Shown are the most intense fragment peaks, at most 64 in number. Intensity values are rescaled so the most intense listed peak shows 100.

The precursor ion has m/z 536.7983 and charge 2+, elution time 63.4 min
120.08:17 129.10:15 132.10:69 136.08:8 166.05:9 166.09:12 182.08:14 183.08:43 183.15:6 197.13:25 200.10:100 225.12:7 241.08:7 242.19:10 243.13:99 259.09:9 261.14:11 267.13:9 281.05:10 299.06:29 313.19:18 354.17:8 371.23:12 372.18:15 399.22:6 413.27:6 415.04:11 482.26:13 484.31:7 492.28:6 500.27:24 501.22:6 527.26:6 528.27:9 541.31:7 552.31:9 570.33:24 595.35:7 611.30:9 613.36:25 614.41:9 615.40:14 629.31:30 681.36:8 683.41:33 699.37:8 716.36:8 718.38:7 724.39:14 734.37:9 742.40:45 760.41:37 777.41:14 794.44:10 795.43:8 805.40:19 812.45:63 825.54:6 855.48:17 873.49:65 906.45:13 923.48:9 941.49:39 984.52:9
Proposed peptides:
1. AQIKELEEL: 99%
Monoisotopic mass: 1071.5812 Da; Precursor mass error: +0.8 ppm; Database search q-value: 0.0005; Neutral mass: 1071.582 Da
Ion assignments: 132.10: y1, 183.08: b2-NH3, 200.10: b2, 241.08: int. EE-H2O, 242.19: int. IK, 243.13: y2-H2O, 259.09: int. EE, 261.14: y2, 313.19: b3, 371.23: int. IKE, 372.18: y3-H2O, 484.31: int. IKEL, 492.28: y8-H2O²⁺, 500.27: int. KELE, 501.22: int. ELEE, 552.31: b5-H2O, 570.33: b5, 683.41: b6, 742.40: y6-H2O, 760.41: y6, 794.44: b7-H2O, 795.43: b7-NH3, 812.45: b7, 855.48: y7-H2O, 873.49: y7, 923.48: b8-H2O, 941.49: b8, 984.52: y8-NH3

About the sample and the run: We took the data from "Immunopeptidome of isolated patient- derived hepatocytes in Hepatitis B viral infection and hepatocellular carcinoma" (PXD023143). This sample is of Homo sapiens origin. Sample conditions: extract: HLA-I bound peptides (immunoprecipitation). Protease treatment was omitted before the peptides were measured. The instrument was Orbitrap Fusion Lumos, and the fragmentation method was HCD.